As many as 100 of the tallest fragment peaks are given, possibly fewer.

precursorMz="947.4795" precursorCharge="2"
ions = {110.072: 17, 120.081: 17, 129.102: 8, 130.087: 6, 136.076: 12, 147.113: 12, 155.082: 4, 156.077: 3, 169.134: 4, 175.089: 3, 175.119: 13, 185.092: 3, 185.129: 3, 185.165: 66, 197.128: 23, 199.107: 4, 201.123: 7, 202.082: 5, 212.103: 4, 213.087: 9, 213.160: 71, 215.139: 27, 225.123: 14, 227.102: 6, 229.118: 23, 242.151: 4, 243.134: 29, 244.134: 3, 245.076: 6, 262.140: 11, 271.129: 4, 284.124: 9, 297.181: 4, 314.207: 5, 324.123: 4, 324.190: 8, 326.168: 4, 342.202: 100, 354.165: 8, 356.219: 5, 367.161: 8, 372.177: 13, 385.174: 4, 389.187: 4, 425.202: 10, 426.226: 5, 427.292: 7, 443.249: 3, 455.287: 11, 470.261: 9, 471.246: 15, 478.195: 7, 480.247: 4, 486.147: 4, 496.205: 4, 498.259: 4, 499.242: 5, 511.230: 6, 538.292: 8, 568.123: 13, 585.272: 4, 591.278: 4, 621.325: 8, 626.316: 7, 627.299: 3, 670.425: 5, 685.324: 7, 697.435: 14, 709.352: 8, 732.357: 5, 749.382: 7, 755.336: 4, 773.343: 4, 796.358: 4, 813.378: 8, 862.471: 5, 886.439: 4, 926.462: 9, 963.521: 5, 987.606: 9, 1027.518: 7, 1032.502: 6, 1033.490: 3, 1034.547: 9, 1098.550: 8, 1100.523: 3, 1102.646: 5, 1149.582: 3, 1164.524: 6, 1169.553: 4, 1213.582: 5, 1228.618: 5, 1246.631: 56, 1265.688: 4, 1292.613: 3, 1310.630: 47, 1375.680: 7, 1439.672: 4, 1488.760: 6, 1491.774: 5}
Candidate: IVEIEPDATLQM(ox)IYDK
P(correct): 99%
Next best: none found
Mods: oxidation on M12
Precursor mass error: +0.2 ppm
Explained intensity: 73%
Cleavages seen: 14 of 15
Taxon: Spodoptera frugiperda
Precursor neutral mass: 1892.944 Da
Order taken from the database: I1-V2
Assignments:
mz,ion
129.10,y1-H2O
130.09,y1-NH3
136.08,immonium Y
147.11,y1
185.09,PD-CO internal
185.17,a2
197.13,TL-H2O internal
199.11,EP-CO internal
201.12,VE-CO internal
213.09,PD internal
213.16,b2
215.14,TL internal
225.12,EI-H2O internal
227.10,EP internal
229.12,VE internal
242.15,LQ internal
243.13,EI internal
262.14,y2
284.12,PDA internal
314.21,a3
324.19,b3-H2O
342.20,b3
354.17,EIE-H2O internal
372.18,EIE internal
385.17,PDAT internal
389.19,LQM(ox) internal
425.20,y3
427.29,a4
455.29,b4
471.25,VEIE internal
498.26,PDATL internal
538.29,y4
621.33,y5-CH4SO
626.32,PDATLQ internal
685.32,y5
749.38,y6-CH4SO
796.36,y6-NH3
813.38,y6
862.47,y7-CH4SO
926.46,y7
963.52,y8-CH4SO
1027.52,y8
1034.55,y9-CH4SO
1098.55,y9
1149.58,y10-CH4SO
1213.58,y10
1246.63,y11-CH4SO
1292.61,y11-H2O
1310.63,y11
1375.68,y12-CH4SO
1439.67,y12
1488.76,y13-CH4SO

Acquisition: Organisms in this study: Spodoptera frugiperda and Trichoplusia ni. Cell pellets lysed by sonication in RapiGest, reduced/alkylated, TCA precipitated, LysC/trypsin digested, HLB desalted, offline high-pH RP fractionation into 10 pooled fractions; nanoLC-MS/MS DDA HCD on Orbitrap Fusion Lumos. The enzyme used for digestion was trypsin. Processing: isotope clusters collapsed and converted to charge 1; other peaks left as measured.